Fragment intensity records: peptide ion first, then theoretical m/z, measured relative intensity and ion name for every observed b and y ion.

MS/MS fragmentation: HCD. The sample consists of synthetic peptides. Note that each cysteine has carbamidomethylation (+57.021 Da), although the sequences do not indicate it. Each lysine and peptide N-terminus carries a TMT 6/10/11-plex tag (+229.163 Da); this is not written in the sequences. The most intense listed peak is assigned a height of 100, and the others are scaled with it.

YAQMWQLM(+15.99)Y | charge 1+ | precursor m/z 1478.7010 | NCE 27
(329.117, 1) (y2);
(393.234, 6) (b1);
(442.201, 2) (y3);
(464.271, 11) (b2);
(570.259, 1) (y4);
(592.329, 27) (b3);
(723.370, 52) (b4);
(756.339, 3) (y5);
(887.379, 2) (y6);
(909.449, 55) (b5);
(1015.438, 2) (y7);
(1037.508, 100) (b6);
(1086.475, 2) (y8);
(1150.592, 90) (b7);
(1297.627, 30) (b8)

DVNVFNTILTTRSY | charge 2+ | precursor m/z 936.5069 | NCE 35
(182.081, 1) (y1);
(269.113, 5) (y2);
(345.197, 100) (b1);
(425.214, 7) (y3);
(444.266, 36) (b2);
(526.262, 11) (y4);
(558.308, 83) (b3);
(627.310, 16) (y5);
(657.377, 58) (b4);
(740.394, 18) (y6);
(802.454, 25) (b12++);
(804.445, 32) (b5);
(845.970, 7) (b13++);
(853.478, 10) (y7);
(918.488, 24) (b6);
(954.525, 12) (y8);
(1019.536, 29) (b7);
(1068.568, 19) (y9);
(1132.620, 16) (b8);
(1215.637, 38) (y10);
(1245.704, 12) (b9);
(1314.705, 13) (y11);
(1346.752, 3) (b10);
(1428.748, 23) (y12);
(1527.817, 21) (y13)

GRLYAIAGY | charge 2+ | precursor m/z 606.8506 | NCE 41
(182.081, 95) (y1);
(239.103, 80) (y2);
(310.140, 7) (y3);
(360.224, 46) (b4++);
(395.742, 77) (b5++);
(443.293, 43) (b2);
(452.284, 54) (b6++);
(487.803, 23) (b7++);
(516.314, 7) (b8++);
(556.377, 9) (b3);
(719.440, 43) (b4);
(790.477, 100) (b5);
(903.561, 32) (b6);
(974.598, 5) (b7);
(1031.620, 7) (b8)